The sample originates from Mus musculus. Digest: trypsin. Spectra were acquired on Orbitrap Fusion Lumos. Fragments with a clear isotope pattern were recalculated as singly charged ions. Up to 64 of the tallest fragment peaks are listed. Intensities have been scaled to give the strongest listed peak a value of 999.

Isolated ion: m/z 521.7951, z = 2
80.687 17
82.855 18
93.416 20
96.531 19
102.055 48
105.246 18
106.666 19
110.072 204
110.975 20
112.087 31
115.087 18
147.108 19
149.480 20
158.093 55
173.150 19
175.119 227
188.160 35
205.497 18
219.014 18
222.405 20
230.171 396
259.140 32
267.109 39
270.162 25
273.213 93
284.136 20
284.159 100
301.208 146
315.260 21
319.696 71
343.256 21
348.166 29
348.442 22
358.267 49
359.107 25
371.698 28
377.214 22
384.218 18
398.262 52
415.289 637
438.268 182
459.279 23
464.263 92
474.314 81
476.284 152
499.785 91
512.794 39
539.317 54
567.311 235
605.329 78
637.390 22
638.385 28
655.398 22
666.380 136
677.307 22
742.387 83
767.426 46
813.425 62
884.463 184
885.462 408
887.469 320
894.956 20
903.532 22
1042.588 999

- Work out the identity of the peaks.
  y1+ +R = 175.119, y3+ +TT = 377.214, y4+ +V = 476.284, y5+ +Q(+0.98) = 605.329, y6+ +H = 742.387, y6++ = 371.698, b1+ +(+229.16)-A = 301.208, b2+ +H = 438.268, b3+ +Q(+0.98) = 567.311, b4+ +V = 666.380, b5+ +T = 767.426, b5++ = 384.218, y1-NH3+ = 158.093, y2-NH3+ = 259.140, a1+ = 273.213, a3+ = 539.317, a4+ = 638.385, precursor-H2O++ = 512.794, precursor+ = 1042.588, immonium H = 110.072, immonium R-NH3 = 112.087, cleaved tag = 230.171

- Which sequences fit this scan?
  (+229.16)-AHQ(+0.98)VTTR
Estimated probability: 99%

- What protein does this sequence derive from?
  Dynamin-like GTPase OPA1, mitochondrial (Opa1, P58281), residues 536 to 542.

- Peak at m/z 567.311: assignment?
  Peak m/z 567.311 -> b3+: the first 3 residues (AHQ), charge 1+.